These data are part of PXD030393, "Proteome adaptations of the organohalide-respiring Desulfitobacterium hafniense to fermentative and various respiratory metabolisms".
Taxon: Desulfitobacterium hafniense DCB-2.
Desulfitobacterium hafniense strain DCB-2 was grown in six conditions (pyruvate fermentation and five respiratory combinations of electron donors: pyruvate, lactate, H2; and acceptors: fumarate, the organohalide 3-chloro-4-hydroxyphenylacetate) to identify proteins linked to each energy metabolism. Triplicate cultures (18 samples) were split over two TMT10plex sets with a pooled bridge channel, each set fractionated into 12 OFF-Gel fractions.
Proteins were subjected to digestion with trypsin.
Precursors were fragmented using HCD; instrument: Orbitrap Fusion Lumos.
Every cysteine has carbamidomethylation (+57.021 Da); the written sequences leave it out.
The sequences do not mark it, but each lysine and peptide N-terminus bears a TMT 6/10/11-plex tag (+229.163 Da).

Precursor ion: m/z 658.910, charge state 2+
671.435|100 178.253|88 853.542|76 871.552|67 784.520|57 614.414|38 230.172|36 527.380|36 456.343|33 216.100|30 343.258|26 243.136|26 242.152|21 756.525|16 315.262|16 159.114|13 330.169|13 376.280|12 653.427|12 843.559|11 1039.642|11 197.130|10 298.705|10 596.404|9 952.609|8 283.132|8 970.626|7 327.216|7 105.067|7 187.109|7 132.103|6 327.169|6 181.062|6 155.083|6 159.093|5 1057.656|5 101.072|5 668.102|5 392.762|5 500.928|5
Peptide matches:
1) LLASGLSVSQL (99%)
Formula: C56[13C]4H106N13[15N]O18
Backbone bonds with an ion: 10 of 10
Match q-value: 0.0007
Source protein: Catalase-peroxidase (katG, Q24YU1)
Protein's organism: Desulfitobacterium hafniense
Stretches of unproven order: none
Fragment annotation:
| m/z | ion |
|---|---|
| 101.072 | imm Q |
| 132.103 | y1 |
| 159.114 | int SV-CO |
| 187.109 | int SV |
| 216.100 | int SQ |
| 230.172 | cleaved tag |
| 242.152 | y2-H2O |
| 243.136 | y2-NH3 |
| 315.262 | a1 |
| 330.169 | y3-NH3 |
| 343.258 | b1 |
| 456.343 | b2 |
| 527.380 | b3 |
| 596.404 | b4-H2O |
| 614.414 | b4 |
| 653.427 | b5-H2O |
| 671.435 | b5 |
| 756.525 | a6 |
| 784.520 | b6 |
| 843.559 | a7 |
| 853.542 | b7-H2O |
| 871.552 | b7 |
| 952.609 | b8-H2O |
| 970.626 | b8 |
| 1039.642 | b9-H2O |
| 1057.656 | b9 |